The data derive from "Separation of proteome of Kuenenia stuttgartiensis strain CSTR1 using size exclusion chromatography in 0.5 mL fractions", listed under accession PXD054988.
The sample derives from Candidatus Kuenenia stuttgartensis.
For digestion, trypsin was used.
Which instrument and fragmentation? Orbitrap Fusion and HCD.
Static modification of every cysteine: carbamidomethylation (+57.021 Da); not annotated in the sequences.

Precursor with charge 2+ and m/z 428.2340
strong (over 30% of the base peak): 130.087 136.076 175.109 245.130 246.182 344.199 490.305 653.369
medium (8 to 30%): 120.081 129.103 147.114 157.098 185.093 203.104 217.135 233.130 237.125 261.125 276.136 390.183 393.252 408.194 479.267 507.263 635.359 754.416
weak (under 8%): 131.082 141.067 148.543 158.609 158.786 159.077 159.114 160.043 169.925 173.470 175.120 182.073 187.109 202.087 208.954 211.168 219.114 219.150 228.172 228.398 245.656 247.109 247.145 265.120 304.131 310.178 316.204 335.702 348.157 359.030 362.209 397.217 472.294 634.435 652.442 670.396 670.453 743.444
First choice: TTYPFVK - 99%
Modifications: none; Chemical formula: C42H62N8O11; Monoisotopic mass: 854.4538 Da; Mass error: -0.4 ppm; Share of listed intensity explained: 82%; Bonds covered: 6 of 6; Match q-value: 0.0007; Residues whose order the peaks leave open: none
Labelled peaks: 490.305 y_4; 130.087 y_1-NH3; 136.076 immonium Y; 245.130 internal PF; 175.109 a_2; 653.369 y_5; 246.182 y_2; 344.199 internal PFV; 217.135 internal PF-CO; 203.104 b_2; 129.103 y_1-H2O; 408.194 internal YPF; 147.114 y_1; 237.125 internal TY-CO; 393.252 y_3; 261.125 internal YP; 185.093 b_2-H2O; 120.081 immonium F; 507.263 internal YPFV; 233.130 internal YP-CO; 754.416 y_6; 219.150 internal FV-CO; 228.172 y_2-H2O; 265.120 internal TY; 245.656 y_4²⁺; 348.157 b_3-H2O; 247.109 internal TY-H2O; 247.145 internal FV; 472.294 y_4-H2O